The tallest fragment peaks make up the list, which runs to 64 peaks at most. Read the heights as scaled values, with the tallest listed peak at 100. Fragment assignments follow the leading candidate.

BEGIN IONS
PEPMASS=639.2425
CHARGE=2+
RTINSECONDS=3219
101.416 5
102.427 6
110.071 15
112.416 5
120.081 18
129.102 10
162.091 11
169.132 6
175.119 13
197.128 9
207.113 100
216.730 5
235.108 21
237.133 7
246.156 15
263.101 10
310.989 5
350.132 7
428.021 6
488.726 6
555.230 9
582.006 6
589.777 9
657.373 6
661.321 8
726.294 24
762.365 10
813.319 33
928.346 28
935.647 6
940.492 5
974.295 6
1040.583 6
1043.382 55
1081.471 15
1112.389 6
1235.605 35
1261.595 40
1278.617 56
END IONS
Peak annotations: 175.12 -> y1 | 555.23 -> y4 | 726.29 -> y6 | 813.32 -> y7 | 928.35 -> y8 | 1043.38 -> y9 | 235.11 -> b2 | 350.13 -> b3 | 207.11 -> a2 | 263.10 -> internal FD | 120.08 -> immonium F
Shortlist: {"SFDDSGNGYC[Carbamidomethyl]R": "fairly confident"}
Molecular formula: C51H72N16O21S
Calculated monoisotopic mass: 1276.4779 Da
Precursor mass error: -5.8 ppm
Bonds covered: 6 of 10
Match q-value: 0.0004
From protein: Fatty acid synthase (Fasn, P12785)
Residues: 214-224
Order not shown by the fragments: S1-F2, G6-N7, G8-C10

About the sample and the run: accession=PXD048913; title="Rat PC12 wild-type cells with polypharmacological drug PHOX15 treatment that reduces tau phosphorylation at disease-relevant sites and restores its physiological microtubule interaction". The biological material was derived from Rattus norvegicus. The digesting enzyme was trypsin. Source instrument: Q Exactive.